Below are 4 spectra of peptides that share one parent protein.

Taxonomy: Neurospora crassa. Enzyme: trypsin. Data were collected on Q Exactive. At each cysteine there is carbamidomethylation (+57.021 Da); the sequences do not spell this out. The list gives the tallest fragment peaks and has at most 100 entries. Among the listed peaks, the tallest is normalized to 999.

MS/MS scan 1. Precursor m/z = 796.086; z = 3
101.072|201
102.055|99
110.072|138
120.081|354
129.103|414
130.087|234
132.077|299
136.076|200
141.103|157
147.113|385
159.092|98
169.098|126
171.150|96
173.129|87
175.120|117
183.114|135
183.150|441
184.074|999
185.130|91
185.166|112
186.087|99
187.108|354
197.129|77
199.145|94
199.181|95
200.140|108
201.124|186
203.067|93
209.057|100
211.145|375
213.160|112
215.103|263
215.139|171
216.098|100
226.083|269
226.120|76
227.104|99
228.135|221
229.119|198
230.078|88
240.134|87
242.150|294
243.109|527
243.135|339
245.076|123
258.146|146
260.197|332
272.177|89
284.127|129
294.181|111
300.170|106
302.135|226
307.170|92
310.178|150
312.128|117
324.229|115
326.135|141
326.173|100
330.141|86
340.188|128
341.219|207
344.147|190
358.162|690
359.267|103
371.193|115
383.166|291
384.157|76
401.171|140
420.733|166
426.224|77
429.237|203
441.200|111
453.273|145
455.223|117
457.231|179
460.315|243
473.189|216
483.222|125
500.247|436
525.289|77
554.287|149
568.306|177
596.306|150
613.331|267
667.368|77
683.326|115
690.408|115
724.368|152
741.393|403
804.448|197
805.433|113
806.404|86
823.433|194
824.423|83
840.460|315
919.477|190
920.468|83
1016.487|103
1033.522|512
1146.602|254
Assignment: NQSAVLQVVSDVLNDNTETVLK - secure
Labelled peaks: 243.109 b2 | 1033.522 y9 | 500.247 b5 | 129.103 y1-H2O | 741.393 b7 | 147.113 y1 | 260.197 y2 | 840.460 b8 | 383.166 b4-H2O | 226.083 b2-NH3 | 613.331 b6 | 1146.602 y10 | 460.315 y4 | 130.087 y1-NH3 | 302.135 internal-VSD | 341.219 internal-VLQ | 101.072 Q immonium | 804.448 y7 | 823.433 y15++ | 919.477 y8 | 724.368 y13++ | 596.306 b6-NH3 | 258.146 internal-SAV | 284.127 internal-VSD-H2O | 483.222 b5-NH3 | 312.128 b3-H2O | 690.408 y6 | 359.267 y3 | 1016.487 y9-NH3 | 102.055 E immonium | 240.134 internal-SAV-H2O | 330.141 b3

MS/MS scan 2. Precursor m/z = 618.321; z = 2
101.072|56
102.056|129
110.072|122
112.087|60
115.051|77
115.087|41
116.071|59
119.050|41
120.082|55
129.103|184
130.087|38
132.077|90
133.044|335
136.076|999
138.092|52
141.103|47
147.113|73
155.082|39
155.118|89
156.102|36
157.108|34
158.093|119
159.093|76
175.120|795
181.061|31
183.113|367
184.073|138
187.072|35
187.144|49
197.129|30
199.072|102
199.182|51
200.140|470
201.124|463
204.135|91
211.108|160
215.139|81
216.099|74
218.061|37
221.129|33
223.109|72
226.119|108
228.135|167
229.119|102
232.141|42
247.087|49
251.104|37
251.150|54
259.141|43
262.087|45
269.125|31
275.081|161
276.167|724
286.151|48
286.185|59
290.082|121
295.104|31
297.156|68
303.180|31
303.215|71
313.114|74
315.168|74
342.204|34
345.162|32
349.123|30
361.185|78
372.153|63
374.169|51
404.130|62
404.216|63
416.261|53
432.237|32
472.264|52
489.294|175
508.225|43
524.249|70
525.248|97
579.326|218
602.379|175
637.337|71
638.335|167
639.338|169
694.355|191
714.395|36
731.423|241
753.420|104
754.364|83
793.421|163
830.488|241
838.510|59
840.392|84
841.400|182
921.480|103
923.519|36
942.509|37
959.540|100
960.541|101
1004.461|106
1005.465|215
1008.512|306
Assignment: NLSQVDYIQR - secure
Labelled peaks: 136.076 Y immonium | 175.120 y1 | 200.140 a2 | 1008.512 y8 | 579.326 y4 | 694.355 y5 | 228.135 b2 | 793.421 y6 | 211.108 b2-NH3 | 158.093 y1-NH3 | 921.480 y7 | 315.168 b3 | 297.156 b3-H2O | 112.087 R-NH3 immonium | 101.072 Q immonium | 416.261 y3 | 286.151 y2-NH3 | 157.108 y1-H2O | 303.180 y2

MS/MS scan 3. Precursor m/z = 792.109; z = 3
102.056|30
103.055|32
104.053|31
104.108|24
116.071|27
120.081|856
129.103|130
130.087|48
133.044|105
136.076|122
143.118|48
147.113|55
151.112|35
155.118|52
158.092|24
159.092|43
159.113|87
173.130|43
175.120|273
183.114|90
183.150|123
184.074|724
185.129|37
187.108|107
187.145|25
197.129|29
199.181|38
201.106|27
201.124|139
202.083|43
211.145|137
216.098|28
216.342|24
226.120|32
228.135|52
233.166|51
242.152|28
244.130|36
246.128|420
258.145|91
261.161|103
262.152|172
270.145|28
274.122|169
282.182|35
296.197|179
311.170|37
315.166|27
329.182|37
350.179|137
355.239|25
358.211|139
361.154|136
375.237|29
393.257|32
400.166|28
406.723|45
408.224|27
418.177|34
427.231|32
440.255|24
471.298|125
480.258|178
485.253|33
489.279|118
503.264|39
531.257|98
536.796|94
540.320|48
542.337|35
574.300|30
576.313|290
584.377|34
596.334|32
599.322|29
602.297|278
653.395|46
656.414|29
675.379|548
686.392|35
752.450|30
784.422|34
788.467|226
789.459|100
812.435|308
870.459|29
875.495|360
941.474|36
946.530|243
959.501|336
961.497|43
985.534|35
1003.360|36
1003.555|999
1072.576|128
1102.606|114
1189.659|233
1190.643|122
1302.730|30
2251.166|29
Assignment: CLSGLAPIFLLSVGASIVSNLSR - secure
Labelled peaks: 1003.555 y10 | 120.081 F immonium | 675.379 y6 | 246.128 a2 | 875.495 y8 | 959.501 b9 | 812.435 b8 | 576.313 y5 | 602.297 b6 | 175.120 y1 | 946.530 y9 | 1189.659 y12 | 788.467 y7 | 262.152 y2 | 274.122 b2 | 201.124 internal-LS | 358.211 y3-NH3 | 211.145 internal-PI | 361.154 b3 | 1072.576 b10 | 471.298 internal-PIFL | 183.150 internal-PI-CO | 489.279 y4 | 1102.606 y11 | 187.108 internal-SV | 133.044 a1 | 261.161 internal-IF | 531.257 b5 | 258.145 internal-LSG | 183.114 internal-LS-H2O | 159.113 internal-SV-CO | 228.135 internal-NL | 233.166 internal-IF-CO | 173.130 internal-LS-CO | 202.083 internal-SN | 503.264 a5 | 329.182 y6-H2O++ | 185.129 internal-LA | 244.130 internal-SVG | 282.182 internal-LAP | 985.534 y10-H2O | 584.377 internal-PIFLL | 418.177 b4 | 226.120 internal-SVG-H2O | 574.300 a6 | 1302.730 y13 | 375.237 y3 | 400.166 b4-H2O | 216.098 internal-GAS | 242.152 internal-GLA | 315.166 internal-SNL | 158.092 y1-NH3

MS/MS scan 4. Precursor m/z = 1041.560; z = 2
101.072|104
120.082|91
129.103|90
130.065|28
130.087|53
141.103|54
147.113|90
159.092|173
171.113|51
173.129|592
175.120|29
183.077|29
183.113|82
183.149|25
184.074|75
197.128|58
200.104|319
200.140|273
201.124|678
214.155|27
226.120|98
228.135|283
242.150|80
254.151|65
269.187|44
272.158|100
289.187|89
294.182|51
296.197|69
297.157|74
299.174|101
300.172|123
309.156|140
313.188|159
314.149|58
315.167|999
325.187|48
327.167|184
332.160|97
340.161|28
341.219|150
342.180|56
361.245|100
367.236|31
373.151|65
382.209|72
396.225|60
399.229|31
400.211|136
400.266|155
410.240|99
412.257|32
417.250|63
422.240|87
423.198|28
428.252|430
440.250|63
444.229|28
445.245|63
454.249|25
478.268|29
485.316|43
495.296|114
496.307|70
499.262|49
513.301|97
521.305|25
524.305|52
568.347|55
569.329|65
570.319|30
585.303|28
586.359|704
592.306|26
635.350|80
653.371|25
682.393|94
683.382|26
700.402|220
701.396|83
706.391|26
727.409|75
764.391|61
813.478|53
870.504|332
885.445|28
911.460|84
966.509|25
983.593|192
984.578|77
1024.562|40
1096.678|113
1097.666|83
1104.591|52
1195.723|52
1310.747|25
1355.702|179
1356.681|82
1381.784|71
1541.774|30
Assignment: SINIIWPSFIFENNLFK - secure
Labelled peaks: 315.167 b3 | 201.124 b2 | 173.129 a2 | 428.252 b4 | 1355.702 y11 | 159.092 W immonium | 341.219 internal-INI | 410.240 b4-H2O | 332.160 internal-PSF | 120.082 F immonium | 129.103 y1-H2O | 147.113 y1 | 911.460 y7 | 183.113 b2-H2O | 635.350 y5 | 727.409 b6 | 297.157 b3-H2O | 445.245 internal-PSFI | 764.391 y6 | 314.149 internal-PSF-H2O | 342.180 internal-NNL | 130.087 y1-NH3 | 524.305 b5-NH3 | 294.182 y2 | 1024.562 y8 | 1541.774 y12 | 521.305 y4

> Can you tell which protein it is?
EDC4-like protein pdc1 beta-propeller domain-containing protein (NCU05375, V5IPU5).